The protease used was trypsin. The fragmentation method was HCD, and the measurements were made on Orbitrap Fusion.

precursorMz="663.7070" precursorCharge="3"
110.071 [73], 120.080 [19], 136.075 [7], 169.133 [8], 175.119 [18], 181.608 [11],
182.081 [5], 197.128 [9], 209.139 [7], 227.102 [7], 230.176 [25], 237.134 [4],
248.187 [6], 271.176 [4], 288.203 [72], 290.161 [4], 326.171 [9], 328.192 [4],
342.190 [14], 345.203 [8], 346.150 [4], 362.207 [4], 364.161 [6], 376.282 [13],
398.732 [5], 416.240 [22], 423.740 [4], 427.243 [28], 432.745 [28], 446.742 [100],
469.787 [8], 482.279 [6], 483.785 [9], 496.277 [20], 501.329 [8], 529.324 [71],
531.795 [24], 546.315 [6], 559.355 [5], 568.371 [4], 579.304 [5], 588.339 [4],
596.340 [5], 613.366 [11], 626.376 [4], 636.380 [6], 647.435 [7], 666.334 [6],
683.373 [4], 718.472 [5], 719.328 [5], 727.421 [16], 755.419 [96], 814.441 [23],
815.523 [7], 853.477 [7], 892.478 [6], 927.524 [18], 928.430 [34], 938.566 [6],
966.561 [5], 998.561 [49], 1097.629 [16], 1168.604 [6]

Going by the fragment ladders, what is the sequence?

The neutral mass calculated from the precursor m/z 663.7070 and charge 3+ is 1988.099 Da.

Reading from the C-terminal end, the y series starts at water plus a proton (19.018):
y1 175.119: +156.101 = R
y2 288.203: +113.084 = L/I
y ion 613.366: +325.163 = a stretch of undetermined residues
y ion 727.421: +114.055 = N
y ion 814.441: +87.020 = S
y ion 927.524: +113.083 = L/I
y ion 998.561: +71.037 = A
y ion 1097.629: +99.068 = V
From the final y ion to the whole peptide (MH+): 891.48 = a stretch of undetermined residues

b ions, from the N-terminus, starting at a proton (1.007):
b1 345.203: +344.196 = D with the terminal +229.16
b2 416.240: +71.037 = A
b3 529.324: +113.084 = L/I
b4 626.376: +97.052 = P
b5 755.419: +129.043 = E
b6 892.478: +137.059 = H

The steps fix (tmt)-DALPEHVALSN[gap 325.163]LR, where a mass stands for residues that they leave open. Each L may be isoleucine.

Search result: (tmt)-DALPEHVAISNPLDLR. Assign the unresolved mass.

PLD weighs 325.164, for the gap of 325.163.
Calculated mass 1988.089 Da; observed 1988.099 Da.

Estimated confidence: near certain
Peak identities: 446.74 b6++; 755.42 b5; 110.07 immonium H; 288.20 y2; 529.32 b3; 998.56 y9; 531.80 b8++; 814.44 y7; 416.24 b2; 496.28 b7++; 175.12 y1; 927.52 y8; 1097.63 y10; 727.42 y6; 613.37 y5; 326.17 internal-PLD; 345.20 b1; 501.33 a3; 227.10 internal-PE; 209.14 internal-HV-CO; 364.16 internal-PEH; 892.48 b6; 596.34 y5-NH3; 626.38 b4; 271.18 y2-NH3; 346.15 internal-PEH-H2O; 237.13 internal-HV; 588.34 b9++